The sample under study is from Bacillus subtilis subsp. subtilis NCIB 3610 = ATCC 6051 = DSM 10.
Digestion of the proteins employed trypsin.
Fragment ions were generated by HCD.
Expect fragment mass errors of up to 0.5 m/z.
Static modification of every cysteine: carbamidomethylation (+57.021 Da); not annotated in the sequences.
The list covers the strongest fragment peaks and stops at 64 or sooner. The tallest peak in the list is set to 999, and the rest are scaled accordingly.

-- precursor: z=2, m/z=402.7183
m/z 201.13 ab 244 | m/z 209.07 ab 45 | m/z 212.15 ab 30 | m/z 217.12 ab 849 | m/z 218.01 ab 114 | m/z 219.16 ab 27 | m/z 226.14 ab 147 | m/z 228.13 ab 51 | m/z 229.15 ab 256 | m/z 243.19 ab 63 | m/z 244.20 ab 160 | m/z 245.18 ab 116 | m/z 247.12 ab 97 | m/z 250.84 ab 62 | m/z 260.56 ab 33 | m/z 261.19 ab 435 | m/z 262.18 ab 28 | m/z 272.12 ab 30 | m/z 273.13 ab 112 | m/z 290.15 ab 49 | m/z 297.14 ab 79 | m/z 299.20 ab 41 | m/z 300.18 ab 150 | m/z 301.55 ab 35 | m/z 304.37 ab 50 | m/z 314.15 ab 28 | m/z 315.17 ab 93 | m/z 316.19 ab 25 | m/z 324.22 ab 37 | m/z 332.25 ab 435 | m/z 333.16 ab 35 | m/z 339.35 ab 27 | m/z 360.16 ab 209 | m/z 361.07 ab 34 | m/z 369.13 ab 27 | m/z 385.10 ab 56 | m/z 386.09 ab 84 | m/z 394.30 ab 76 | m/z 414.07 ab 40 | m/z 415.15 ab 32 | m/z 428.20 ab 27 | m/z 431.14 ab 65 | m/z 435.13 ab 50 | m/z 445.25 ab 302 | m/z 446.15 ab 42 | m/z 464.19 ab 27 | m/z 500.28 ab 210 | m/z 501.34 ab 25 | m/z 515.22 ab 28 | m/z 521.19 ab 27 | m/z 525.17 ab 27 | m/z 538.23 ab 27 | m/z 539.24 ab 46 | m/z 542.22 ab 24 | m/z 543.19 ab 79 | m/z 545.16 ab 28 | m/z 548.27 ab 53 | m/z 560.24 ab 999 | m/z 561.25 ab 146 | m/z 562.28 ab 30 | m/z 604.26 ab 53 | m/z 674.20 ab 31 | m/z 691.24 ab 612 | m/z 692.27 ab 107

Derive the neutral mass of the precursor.
803.422 Da, found by subtracting 1.00728 from the m/z and multiplying the difference by 2.

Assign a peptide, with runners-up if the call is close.
LMDIANK
Probability: 0.99

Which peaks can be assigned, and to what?
261.19 = y2 +NK | 445.25 = y4 +IA | 560.24 = y5 +D | 691.24 = y6 +M | 245.18 = b2 +LM | 360.16 = b3 +D | 243.19 = y2-H2O | 244.20 = y2-NH3 | 314.15 = y3-H2O | 315.17 = y3-NH3 | 428.20 = y4-NH3 | 217.12 = a2 | 332.25 = y3 or a3 | 361.07 = b3 isotope | 446.15 = y4 isotope | 561.25 = y5 isotope | 692.27 = y6 isotope

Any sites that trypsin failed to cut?
Missed cleavages: none.

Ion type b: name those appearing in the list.
b2 and b3.

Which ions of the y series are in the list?
y2, y4, y5 and y6.